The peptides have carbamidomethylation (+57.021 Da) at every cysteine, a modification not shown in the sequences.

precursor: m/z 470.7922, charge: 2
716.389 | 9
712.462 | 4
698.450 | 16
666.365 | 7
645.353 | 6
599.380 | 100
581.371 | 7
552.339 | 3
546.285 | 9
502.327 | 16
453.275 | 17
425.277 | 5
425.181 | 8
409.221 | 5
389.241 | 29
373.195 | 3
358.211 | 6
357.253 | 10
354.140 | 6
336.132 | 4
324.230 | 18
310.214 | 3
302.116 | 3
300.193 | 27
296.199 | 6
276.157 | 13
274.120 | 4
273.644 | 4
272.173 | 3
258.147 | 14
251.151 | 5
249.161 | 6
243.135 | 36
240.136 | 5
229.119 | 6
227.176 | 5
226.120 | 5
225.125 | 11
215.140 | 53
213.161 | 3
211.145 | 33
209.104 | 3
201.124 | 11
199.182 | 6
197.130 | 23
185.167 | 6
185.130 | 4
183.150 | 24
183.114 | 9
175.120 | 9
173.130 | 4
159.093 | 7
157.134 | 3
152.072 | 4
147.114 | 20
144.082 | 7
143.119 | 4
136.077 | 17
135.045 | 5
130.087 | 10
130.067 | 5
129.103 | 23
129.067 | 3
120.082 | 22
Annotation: 147.114 [y1]; 276.157 [y2]; 389.241 [y3]; 502.327 [y4]; 599.380 [y5]; 300.193 [y5 2+]; 698.450 [y6]; 243.135 [b2]; 552.339 [b5]; 129.103 [y1-H2O]; 130.087 [y1-NH3]; 258.147 [y2-H2O]; 581.371 [y5-H2O]; 225.125 [b2-H2O]; 215.140 [a2]; 183.150 [internal-PL-CO]; 185.167 [internal-LV-CO]; 197.130 [internal-VP]; 199.182 [internal-LL-CO]; 211.145 [internal-PL]; 213.161 [internal-LV]; 227.176 [internal-LL]; 310.214 [internal-LVP]; 324.230 [internal-PLL]; 453.275 [internal-PLLE]
Top candidate: ELVPLLEK [doubtful, 35%]; alternatively another sequence or form [leaning, 65%]

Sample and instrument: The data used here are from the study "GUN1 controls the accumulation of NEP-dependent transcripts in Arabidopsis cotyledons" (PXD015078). This sample is of Arabidopsis thaliana origin. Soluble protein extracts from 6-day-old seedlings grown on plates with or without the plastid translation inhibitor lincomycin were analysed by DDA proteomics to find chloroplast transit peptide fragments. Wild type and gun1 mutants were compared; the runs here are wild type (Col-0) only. Recorded for this sample: strain: Col-0; genotype: wild type; material: seedlings (cotyledons); treatment: lincomycin; time: 6 days after sowing; extract: soluble protein fraction. Cleaved with trypsin. Source instrument: Q Exactive.